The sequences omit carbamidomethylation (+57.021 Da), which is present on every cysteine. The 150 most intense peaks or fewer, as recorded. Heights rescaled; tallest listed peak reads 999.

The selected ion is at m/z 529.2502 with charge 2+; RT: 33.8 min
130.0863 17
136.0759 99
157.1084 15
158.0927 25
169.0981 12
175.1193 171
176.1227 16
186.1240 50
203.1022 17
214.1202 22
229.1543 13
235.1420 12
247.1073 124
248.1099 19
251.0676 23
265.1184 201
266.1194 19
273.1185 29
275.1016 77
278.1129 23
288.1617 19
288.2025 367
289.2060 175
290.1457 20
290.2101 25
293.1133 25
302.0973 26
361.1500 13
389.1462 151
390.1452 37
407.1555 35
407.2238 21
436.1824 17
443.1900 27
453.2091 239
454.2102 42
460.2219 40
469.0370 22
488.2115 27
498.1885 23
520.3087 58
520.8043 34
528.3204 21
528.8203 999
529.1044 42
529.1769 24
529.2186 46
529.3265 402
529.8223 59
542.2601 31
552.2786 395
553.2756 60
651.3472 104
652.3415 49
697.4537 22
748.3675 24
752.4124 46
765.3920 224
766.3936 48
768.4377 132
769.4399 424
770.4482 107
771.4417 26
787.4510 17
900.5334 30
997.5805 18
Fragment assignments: 136.0759 (imm(Y)), 157.1084 (y1-H2O), 158.0927 (y1-NH3), 175.1193 (y1), 176.1227 (y1 13C), 186.1240 (internal NV-CO), 214.1202 (internal NV), 265.1184 (a2), 266.1194 (a2 13C), 273.1185 (y2-NH3), 275.1016 (b2-H2O), 278.1129 (internal YN), 290.1457 (y2), 293.1133 (b2), 389.1462 (b3-H2O), 407.1555 (b3), 436.1824 (y3-NH3), 453.2091 (y3), 454.2102 (y3 13C), 488.2115 (b4-H2O), 552.2786 (y4), 651.3472 (y5), 748.3675 (y6-NH3), 765.3920 (y6), 766.3936 (y6 13C)
Candidate: EYNVVYDR
Reliability: 0.99
Formula: C47H68N12O16
Mass error: -1.7 ppm
Neutral mass: 1056.486 Da
Residues the ladder does not order: E1-Y2

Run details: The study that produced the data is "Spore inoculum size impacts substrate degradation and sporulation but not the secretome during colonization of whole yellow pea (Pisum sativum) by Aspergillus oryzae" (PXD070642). Organisms in this study: Lathyrus oleraceus and Aspergillus oryzae RIB40. Recorded for this sample: material: aqueous extract of colonized pea; time: 7 days; medium: whole yellow pea (solid-state fermentation). The peptides result from digestion with trypsin. Data acquired on Orbitrap Exploris 480.